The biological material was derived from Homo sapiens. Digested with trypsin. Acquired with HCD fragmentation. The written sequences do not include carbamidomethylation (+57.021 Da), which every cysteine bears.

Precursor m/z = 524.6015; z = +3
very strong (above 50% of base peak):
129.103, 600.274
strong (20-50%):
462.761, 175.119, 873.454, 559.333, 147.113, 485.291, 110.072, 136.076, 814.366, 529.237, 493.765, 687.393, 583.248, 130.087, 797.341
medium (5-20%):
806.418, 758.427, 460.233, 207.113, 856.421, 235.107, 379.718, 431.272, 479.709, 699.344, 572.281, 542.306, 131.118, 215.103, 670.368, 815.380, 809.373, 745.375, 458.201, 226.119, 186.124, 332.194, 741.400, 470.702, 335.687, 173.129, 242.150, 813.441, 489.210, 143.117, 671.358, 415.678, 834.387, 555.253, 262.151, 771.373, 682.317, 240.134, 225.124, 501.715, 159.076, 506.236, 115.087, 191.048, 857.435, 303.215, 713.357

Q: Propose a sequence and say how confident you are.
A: (+43.01)-REEAAVDAQQQKR, confident, 99%

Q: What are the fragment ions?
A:
b5 600.274
y1 175.119
y7 873.454
y4 559.333
b7 814.366
b4 529.237
y5 687.393
b5-NH3 583.248
b7-NH3 797.341
y6 758.427
y7-NH3 856.421
y6++ 379.718
y3 431.272
b6 699.344
a5 572.281
y4-NH3 542.306
VD internal 215.103
y5-NH3 670.368
b3 458.201
y6-NH3 741.400
y5-NH3++ 335.687
AAV internal 242.150
b6-NH3 682.317
y2 303.215